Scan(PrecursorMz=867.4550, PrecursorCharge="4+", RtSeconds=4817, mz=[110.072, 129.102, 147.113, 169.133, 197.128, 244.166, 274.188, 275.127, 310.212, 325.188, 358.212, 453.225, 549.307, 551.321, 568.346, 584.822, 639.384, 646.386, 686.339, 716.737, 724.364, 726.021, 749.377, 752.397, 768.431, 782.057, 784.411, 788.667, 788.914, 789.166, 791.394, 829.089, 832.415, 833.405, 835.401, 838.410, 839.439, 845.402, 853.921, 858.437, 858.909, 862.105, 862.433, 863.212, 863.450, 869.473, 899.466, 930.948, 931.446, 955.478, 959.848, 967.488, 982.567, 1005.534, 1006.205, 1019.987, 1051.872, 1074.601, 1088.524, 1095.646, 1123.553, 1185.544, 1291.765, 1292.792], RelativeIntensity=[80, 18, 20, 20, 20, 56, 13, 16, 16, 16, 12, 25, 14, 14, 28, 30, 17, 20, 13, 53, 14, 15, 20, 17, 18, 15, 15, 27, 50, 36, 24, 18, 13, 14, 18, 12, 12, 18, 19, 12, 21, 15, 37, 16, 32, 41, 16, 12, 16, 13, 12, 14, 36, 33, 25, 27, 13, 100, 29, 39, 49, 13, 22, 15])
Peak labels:
| m/z | ion |
|---|---|
| 147.113 | y1 |
| 244.166 | y2 |
| 358.212 | y3 |
| 568.346 | y5 |
| 639.384 | y6 |
| 768.431 | y7 |
| 869.473 | y8 |
| 982.567 | y9 |
| 1095.646 | y10 |
| 1291.765 | y12 |
| 646.386 | y12 2+ |
| 959.848 | y25 3+ |
| 1005.534 | y26 3+ |
| 788.667 | y27 4+ |
| 453.225 | b3 |
| 838.410 | b6 |
| 955.478 | b15 2+ |
| 1019.987 | b16 2+ |
| 1088.524 | b17 2+ |
| 726.021 | b17 3+ |
| 791.394 | b19 3+ |
| 829.089 | b20 3+ |
| 129.102 | y1-H2O |
| 551.321 | y5-NH3 |
| 863.212 | p-NH3 4+ |
| 169.133 | int(PV-CO) |
| 197.128 | int(PV) |
| 275.127 | int(HH) |
| 310.212 | int(PVL) |
| 325.188 | int(PLN) |
| 110.072 | imm(H) |
| 788.914 | y27 4+ iso1 |
| 789.166 | y27 4+ iso2 |
Sequence: IW(ox)HHTFYNELRVAPEEHPVLLTEAPLNPK, about even; else IWH(ox)HTFYNELRVAPEEHPVLLTEAPLNPK, less likely; else IWHHTFYNELRVAP(ox)EEHPVLLTEAPLNPK, less likely
Too few site-determining ions to place the modification firmly.

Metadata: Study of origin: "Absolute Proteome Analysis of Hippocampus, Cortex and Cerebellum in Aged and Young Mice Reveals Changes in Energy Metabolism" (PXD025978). The sample comes from Mus musculus. The sample: strain: C57BL/10J; extract: SDS lysate, MED FASP LysC and trypsin digest. Cleavage enzyme: trypsin. MS2 spectra: HCD, acquired on Q Exactive HF.